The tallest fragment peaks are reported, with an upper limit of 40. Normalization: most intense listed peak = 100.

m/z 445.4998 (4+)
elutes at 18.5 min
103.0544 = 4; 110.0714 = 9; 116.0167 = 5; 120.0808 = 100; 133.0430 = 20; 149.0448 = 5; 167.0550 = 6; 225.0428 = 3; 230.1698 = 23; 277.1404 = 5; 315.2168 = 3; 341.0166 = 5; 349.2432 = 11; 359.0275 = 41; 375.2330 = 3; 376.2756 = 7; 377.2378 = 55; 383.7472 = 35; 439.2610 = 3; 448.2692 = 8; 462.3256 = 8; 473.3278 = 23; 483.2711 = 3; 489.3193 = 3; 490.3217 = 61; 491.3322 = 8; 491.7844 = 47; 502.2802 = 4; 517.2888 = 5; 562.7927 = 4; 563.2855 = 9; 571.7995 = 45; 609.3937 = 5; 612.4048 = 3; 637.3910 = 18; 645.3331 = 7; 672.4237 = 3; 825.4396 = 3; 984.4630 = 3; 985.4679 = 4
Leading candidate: [+229.1629]-FLFC[+57.0215]SEHRPK[+229.1629] - high
Modifications: a TMT 6/10/11-plex tag on the N-terminus, carbamidomethylation on C4 and a TMT 6/10/11-plex tag on K10
Calculated monoisotopic mass: 1777.9703 Da
Precursor error: -0.1 ppm
Share of listed intensity explained: 83%
Cleavages seen: 9 of 9
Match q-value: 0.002
Species: Gallus gallus
What each peak is:
376.2756 y1
473.3278 y2
315.2168 y3(2+)
383.7472 y4(2+)
448.2692 y5(2+)
491.7844 y6(2+)
571.7995 y7(2+)
645.3331 y8(2+)
377.2378 b1
490.3217 b2
637.3910 b3
612.4048 y3-NH3
375.2330 y4-NH3(2+)
439.2610 y5-H2O(2+)
483.2711 y6-NH3(2+)
562.7927 y7-H2O(2+)
563.2855 y7-NH3(2+)
349.2432 a1
462.3256 a2
609.3937 a3
110.0714 immonium H
120.0808 immonium F
133.0430 immonium C(cam)
230.1698 tag ion

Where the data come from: Species sampled: Gallus gallus. Recorded for this sample: strain: specific-pathogen-free chicken; material: bursa of Fabricius; fraction: 8. Digestion was done with trypsin. Instrument used: Q Exactive Plus. Fragmentation used: HCD.